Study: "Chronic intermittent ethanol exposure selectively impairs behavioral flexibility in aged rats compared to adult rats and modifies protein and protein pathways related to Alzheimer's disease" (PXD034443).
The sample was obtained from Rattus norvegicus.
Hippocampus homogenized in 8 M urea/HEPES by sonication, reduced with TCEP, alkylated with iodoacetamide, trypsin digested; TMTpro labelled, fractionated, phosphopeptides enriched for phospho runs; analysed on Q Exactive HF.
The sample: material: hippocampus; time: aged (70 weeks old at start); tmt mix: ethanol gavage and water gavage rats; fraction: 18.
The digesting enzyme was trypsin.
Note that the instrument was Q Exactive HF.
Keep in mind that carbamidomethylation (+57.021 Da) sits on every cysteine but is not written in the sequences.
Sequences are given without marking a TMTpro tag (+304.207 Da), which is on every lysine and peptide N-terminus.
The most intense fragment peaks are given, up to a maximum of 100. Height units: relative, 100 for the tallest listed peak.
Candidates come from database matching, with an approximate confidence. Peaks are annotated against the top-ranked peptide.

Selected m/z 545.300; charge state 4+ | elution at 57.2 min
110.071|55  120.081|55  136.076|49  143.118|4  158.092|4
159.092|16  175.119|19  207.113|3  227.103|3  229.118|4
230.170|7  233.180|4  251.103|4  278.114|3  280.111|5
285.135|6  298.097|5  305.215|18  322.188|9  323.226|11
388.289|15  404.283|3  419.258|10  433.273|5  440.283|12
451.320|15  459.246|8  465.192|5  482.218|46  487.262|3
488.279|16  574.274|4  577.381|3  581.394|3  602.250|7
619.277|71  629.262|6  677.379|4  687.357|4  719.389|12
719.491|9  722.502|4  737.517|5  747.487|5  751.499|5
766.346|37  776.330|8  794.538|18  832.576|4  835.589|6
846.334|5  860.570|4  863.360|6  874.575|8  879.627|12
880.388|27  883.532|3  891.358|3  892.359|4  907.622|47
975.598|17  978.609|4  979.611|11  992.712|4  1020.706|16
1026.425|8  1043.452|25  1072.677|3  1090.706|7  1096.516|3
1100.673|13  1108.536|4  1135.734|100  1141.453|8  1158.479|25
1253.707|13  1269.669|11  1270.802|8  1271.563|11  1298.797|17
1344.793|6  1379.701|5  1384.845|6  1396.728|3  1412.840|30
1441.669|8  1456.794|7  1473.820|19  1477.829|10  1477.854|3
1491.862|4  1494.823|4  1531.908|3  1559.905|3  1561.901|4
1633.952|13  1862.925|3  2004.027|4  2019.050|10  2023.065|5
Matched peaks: 175.12 -> y1 +R; 322.19 -> y2 +F; 482.22 -> y3 +C; 619.28 -> y4 +H; 766.35 -> y5 +F; 880.39 -> y6 +N; 1043.45 -> y7 +Y; 1158.48 -> y8 +D; 1271.56 -> y9 +I; 1441.67 -> y11 +GL; 737.52 -> b1 +K; 794.54 -> b2 +G; 907.62 -> b3 +L; 1020.71 -> b4 +I; 1135.73 -> b5 +D; 1298.80 -> b6 +Y; 1412.84 -> b7 +N; 1559.91 -> b8 +F; 158.09 -> y1-NH3; 465.19 -> y3-NH3; 602.25 -> y4-NH3; 863.36 -> y6-NH3; 1026.43 -> y7-NH3; 1141.45 -> y8-NH3; 879.63 -> a3; 992.71 -> a4; 1270.80 -> a6; 1384.85 -> a7; 1531.91 -> a8; 229.12 -> int(ID); 278.11 -> int(YN); 285.14 -> int(FH); 298.10 -> int(HC); 110.07 -> imm H; 120.08 -> imm F; 136.08 -> imm Y; 305.22 -> whole tag
Sequences that fit:
* KGLIDYNFHCFR - 99%
Chemical formula: C88[13C]14H154N22[15N]4O24S | Cleavages seen: 11 of 11 | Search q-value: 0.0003 | Precursor neutral mass: 2177.171 Da